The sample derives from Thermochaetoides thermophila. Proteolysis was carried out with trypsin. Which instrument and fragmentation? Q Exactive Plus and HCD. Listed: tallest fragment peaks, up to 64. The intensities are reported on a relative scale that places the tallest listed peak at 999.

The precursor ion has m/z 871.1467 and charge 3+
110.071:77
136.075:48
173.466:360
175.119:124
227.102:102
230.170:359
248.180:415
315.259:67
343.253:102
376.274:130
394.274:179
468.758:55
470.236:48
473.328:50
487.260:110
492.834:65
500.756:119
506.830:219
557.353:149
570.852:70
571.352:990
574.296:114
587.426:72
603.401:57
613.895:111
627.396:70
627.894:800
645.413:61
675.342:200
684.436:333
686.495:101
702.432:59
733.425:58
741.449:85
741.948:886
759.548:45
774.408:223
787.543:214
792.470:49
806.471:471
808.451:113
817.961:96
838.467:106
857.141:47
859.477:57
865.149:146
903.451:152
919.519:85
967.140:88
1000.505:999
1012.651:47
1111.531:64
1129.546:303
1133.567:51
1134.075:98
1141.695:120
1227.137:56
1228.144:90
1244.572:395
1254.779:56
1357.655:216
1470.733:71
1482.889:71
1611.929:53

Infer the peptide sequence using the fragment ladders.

With a charge of 3+, the precursor at m/z 871.1467 amounts to 2610.418 Da as a neutral molecule.

y ladder (C-terminus first), start = water + proton (19.018):
y1 175.119: +156.101 = R
y? 487.260: +312.141 = a gap (residues unknown)
y? 574.296: +87.036 = S
y? 675.342: +101.046 = T
y? 774.408: +99.066 = V
y? 903.451: +129.043 = E
y? 1000.505: +97.054 = P
y? 1129.546: +129.041 = E
y? 1244.572: +115.026 = D
y? 1357.655: +113.083 = L/I
y? 1470.733: +113.078 = L/I
Remaining mass between the last y ion and MH+: 1140.69 = a gap (residues unknown)

b series read N-terminus first; origin at a proton (1.007):
b1 587.426: +586.419 = K(+229.16) with the terminal +229.16
b2 686.495: +99.069 = V
b3 787.543: +101.048 = T
b5 1012.651: +225.108 = a gap that fits P + Q (order open)
b6 1141.695: +129.044 = E
b7 1254.779: +113.084 = L/I
b9 1482.889: +228.110 = a gap that fits D + L/I, or E + V, or M + P (order open)
b10 1611.929: +129.040 = E

What the steps support is (+229.16)-K(+229.16)VT(225.108 Da)ELLDEPEVTS(312.141 Da)R; they leave the rest open. Mass does not tell L from I, so L stands for either.

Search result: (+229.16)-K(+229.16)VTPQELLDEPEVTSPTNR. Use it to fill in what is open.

225.108 Da is PQ, whose residues add up to 225.111.
312.141 Da is PTN, whose residues add up to 312.143.
Total: 2610.427 Da calculated, 2610.418 Da from the precursor.

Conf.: secure
Ions assigned:
* 175.12 = y1
* 227.10 = EP internal
* 230.17 = whole tag
* 394.27 = b3^2
* 470.24 = y4-NH3
* 487.26 = y4
* 500.76 = y9^2
* 506.83 = b5^2
* 571.35 = b6^2
* 574.30 = y5
* 587.43 = b1
* 627.89 = b7^2
* 675.34 = y6
* 684.44 = b8^2
* 686.50 = b2
* 741.95 = b9^2
* 759.55 = a3
* 774.41 = y7
* 787.54 = b3
* 806.47 = b10^2
* 865.15 = precursor-H2O^3
* 903.45 = y8
* 919.52 = b12^2
* 1000.51 = y9
* 1012.65 = b5
* 1111.53 = y10-H2O
* 1129.55 = y10
* 1141.70 = b6
* 1244.57 = y11
* 1254.78 = b7
* 1357.66 = y12
* 1470.73 = y13
* 1482.89 = b9
* 1611.93 = b10